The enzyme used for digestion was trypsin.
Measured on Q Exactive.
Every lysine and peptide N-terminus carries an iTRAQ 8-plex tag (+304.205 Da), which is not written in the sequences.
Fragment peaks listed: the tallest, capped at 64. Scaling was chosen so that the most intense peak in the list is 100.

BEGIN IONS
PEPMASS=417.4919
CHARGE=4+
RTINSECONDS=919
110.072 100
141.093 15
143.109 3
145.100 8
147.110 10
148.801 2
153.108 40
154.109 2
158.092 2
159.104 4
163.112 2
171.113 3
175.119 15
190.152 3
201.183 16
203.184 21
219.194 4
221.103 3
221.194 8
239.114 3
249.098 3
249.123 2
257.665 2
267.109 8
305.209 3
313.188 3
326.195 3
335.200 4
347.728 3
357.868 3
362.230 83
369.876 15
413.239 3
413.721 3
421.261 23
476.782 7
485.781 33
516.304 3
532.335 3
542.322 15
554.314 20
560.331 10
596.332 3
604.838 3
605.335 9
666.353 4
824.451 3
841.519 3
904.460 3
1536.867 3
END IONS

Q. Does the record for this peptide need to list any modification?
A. No, there is none to report.

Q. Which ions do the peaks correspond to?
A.
175.119 → y1
347.728 → y3²⁺
841.519 → y4
421.261 → y4²⁺
485.781 → y5²⁺
554.314 → y6²⁺
369.876 → y6³⁺
604.838 → y7²⁺
362.230 → b1
560.331 → b3
413.721 → b5²⁺
158.092 → y1-NH3
476.782 → y5-H2O²⁺
596.332 → y7-NH3²⁺
542.322 → b3-H2O
532.335 → a3
413.239 → precursor-NH3⁴⁺
221.103 → internal TH-H2O
239.114 → internal TH
249.098 → internal HE-H2O
267.109 → internal HE
110.072 → imm H

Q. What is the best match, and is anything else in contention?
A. GPTHEFSKR (very high)

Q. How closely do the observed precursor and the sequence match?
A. The computed m/z is 417.4926; the error is therefore -1.6 ppm.